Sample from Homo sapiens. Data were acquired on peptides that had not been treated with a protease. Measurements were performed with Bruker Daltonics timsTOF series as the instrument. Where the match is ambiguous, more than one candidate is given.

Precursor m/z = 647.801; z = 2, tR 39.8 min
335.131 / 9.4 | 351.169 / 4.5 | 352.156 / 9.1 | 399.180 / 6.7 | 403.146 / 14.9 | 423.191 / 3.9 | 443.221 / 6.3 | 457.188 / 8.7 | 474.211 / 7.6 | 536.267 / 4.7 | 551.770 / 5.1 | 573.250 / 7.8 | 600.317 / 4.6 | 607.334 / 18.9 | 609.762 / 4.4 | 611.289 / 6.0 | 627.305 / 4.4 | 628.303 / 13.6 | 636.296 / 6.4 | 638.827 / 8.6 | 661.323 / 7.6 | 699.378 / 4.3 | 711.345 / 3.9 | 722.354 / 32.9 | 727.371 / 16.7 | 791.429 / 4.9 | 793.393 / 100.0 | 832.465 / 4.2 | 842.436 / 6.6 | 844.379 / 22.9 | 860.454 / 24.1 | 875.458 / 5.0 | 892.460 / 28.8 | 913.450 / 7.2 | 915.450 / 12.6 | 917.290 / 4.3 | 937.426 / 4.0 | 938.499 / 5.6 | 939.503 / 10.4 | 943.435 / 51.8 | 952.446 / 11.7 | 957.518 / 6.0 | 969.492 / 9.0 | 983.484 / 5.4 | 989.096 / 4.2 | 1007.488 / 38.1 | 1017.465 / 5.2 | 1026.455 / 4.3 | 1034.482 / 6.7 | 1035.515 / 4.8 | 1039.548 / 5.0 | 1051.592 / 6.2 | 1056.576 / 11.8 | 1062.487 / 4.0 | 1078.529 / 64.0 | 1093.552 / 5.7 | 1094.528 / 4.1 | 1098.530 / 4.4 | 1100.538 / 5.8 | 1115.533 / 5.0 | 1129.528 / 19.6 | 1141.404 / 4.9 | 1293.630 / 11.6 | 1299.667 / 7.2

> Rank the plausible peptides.
SEADVADRVWF (prob. 99%)

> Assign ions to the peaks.
352.156 is y(2), 607.334 is y(4), 722.354 is y(5), 793.393 is y(6), 892.460 is y(7), 1007.488 is y(8), 1078.529 is y(9), 403.146 is b(4), 573.250 is b(6), 844.379 is b(8), 943.435 is b(9), 1129.528 is b(10), 875.458 is y(7)-NH3, 915.450 is a(9)

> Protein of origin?
Palmitoyltransferase ZDHHC7 (ZDHHC7, Q9NXF8), residues 31 to 41.